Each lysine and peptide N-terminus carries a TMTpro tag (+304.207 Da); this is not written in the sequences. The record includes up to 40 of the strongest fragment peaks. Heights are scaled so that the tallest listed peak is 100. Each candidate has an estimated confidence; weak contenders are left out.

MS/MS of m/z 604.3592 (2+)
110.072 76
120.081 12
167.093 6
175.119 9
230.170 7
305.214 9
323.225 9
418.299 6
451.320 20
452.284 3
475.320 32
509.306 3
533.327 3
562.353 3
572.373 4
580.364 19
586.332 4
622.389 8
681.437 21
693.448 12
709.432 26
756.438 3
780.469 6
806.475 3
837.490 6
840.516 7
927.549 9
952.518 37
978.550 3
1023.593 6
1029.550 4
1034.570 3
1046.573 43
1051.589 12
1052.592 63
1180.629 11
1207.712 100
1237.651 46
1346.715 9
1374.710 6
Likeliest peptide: FGLPSLGGR
Est. probability: 0.90
Mods: only the fixed ones
Elemental formula: C49[13C]7H91N13[15N]2O14
Precursor mass error: -0.6 ppm
Backbone bonds with an ion: 5 of 8
Protein match: Signal-induced proliferation-associated protein 1 (SIPA1, Q96FS4)
Location: 555-563
Order not fixed by the main ion series: P4-S5, L6-G8
Marked peaks: {"prec": 1207.712, "imm. F": 120.081, "tag ion": 305.214, "y1": 175.119, "b3": 622.389, "y6": 586.332, "y8": 756.438, "b1": 452.284, "b2": 509.306, "b5": 806.475}

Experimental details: The sample derives from Homo sapiens. Digestion was done with trypsin. Instrument = Q Exactive HF-X. Multiply charged fragments may be listed at their singly charged m/z, since the data were charge-deconvoluted.